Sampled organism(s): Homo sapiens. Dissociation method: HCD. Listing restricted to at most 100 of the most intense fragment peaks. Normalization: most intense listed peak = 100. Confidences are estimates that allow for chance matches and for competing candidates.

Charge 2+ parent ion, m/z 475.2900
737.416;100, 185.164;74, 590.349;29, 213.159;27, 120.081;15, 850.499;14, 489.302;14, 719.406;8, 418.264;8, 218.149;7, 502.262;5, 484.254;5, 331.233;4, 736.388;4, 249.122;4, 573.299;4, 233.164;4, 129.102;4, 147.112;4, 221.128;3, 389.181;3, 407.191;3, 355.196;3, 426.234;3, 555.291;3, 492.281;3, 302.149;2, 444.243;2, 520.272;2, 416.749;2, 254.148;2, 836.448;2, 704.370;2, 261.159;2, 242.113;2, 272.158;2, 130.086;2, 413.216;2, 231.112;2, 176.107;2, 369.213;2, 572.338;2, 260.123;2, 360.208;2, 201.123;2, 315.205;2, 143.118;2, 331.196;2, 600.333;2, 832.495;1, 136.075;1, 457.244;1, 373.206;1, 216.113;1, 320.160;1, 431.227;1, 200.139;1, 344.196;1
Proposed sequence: VLFTASLAK - firm, 99%
Modified residues: none | Elemental formula: C45H76N10O12 | Theoretical neutral mass: 948.5644 Da | Share of listed intensity explained: 86% | Backbone bonds with an ion: 8 of 8 | Observed mass: 948.565 Da | Residues the ladder does not order: none
What each peak is:
F immonium 120.08
y1-H2O 129.10
y1-NH3 130.09
y1 147.11
a2 185.16
y2-H2O 200.14
y2-NH3 201.12
b2 213.16
y2 218.15
internal FT-CO 221.13
internal FT-H2O 231.11
internal LF-CO 233.16
internal TAS-H2O 242.11
internal FT 249.12
internal ASL-H2O 254.15
internal TAS 260.12
internal LF 261.16
internal ASL 272.16
internal FTA-H2O 302.15
internal FTA 320.16
y3 331.23
y7-H2O++ 360.21
y7++ 369.21
internal TASL 373.21
internal FTAS 407.19
y8-H2O++ 416.75
y4 418.26
y5 489.30
y6-H2O 572.34
y6 590.35
y7-H2O 719.41
y7 737.42
y8-H2O 832.50
y8 850.50